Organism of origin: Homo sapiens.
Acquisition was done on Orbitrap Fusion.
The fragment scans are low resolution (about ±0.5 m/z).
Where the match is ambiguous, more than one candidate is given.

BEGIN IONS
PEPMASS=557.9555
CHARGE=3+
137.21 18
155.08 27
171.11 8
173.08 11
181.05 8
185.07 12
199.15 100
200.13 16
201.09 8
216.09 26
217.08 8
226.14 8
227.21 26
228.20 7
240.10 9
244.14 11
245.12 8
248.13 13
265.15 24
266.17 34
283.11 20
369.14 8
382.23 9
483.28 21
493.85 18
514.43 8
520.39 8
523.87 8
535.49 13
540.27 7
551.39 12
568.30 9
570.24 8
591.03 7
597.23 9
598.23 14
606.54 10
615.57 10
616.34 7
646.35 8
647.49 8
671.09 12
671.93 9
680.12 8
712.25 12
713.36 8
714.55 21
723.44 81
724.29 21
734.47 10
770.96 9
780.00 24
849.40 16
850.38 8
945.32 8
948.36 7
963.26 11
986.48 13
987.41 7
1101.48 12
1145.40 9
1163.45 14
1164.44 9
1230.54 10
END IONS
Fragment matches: 199.15 -> a2; 723.44 -> y12^2+; 266.17 -> y2-17; 155.08 -> y1; 227.21 -> b2; 780.00 -> y13^2+; 265.15 -> y2-18; 483.28 -> y4; 283.11 -> y2; 493.85 -> y8^2+; 849.40 -> y7; 598.23 -> y5; 986.48 -> y8; 1101.48 -> y9; 551.39 -> y9^2+; 734.47 -> y6; 1230.54 -> y10; 770.96 -> y13-18^2+; 382.23 -> y3; 680.12 -> y11^2+; 520.39 -> y13^3+; 850.38 -> y7 M+1; 987.41 -> y8 M+1
Candidates, best first:
  LLSQEDHDK[Label:13C(6)15N(2)]DTVQK[Label:13C(6)15N(2)] (prob. 99%)
Mods: a heavy SILAC label on K9 and a heavy SILAC label on K14 | Molecular formula: C57[13C]12H114N16[15N]4O27 | Precursor mass error: +0.0 ppm | Explained intensity: 54% | Bonds covered: 13 of 13 | From protein: Ankyrin repeat domain-containing protein 27 (ANKRD27, Q96NW4) | Residues: 416-429